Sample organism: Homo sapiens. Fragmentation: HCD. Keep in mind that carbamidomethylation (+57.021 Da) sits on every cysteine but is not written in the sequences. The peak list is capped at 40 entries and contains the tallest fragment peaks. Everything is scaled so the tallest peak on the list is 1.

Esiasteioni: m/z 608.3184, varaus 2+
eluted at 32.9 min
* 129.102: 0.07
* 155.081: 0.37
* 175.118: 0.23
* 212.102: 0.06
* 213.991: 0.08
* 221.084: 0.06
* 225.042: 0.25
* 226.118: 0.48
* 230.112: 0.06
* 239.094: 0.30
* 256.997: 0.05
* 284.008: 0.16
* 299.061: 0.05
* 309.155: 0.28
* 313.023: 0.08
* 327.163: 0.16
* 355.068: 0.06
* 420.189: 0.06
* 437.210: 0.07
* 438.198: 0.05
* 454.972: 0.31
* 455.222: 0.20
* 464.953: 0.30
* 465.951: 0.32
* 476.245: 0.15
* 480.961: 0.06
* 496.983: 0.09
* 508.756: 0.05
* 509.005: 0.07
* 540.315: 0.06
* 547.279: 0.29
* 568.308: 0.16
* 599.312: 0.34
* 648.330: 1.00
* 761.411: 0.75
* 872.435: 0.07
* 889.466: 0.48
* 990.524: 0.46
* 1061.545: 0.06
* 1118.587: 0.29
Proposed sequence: PGATQITASVDR
ID confidence: almost certain, 99%
Formula: C50H86N16O19
Theoretical neutral mass: 1214.6255 Da
Precursor mass error: -2.7 ppm
Matched intensity: 72%
Backbone bonds with an ion: 9 of 11
Precursor neutral mass: 1214.622 Da
Order not fixed by the main ion series: S9-D11
Fragment matches: 155.081 b2, 175.118 y1, 212.102 internal TQ-H2O, 226.118 b3, 230.112 internal TQ, 309.155 b4-H2O, 327.163 b4, 437.210 b5-H2O, 438.198 b5-NH3, 455.222 b5, 476.245 y4, 540.315 a6, 547.279 y5, 568.308 b6, 599.312 precursor-H2O++, 648.330 y6, 761.411 y7, 872.435 y8-NH3, 889.466 y8, 990.524 y9, 1061.545 y10, 1118.587 y11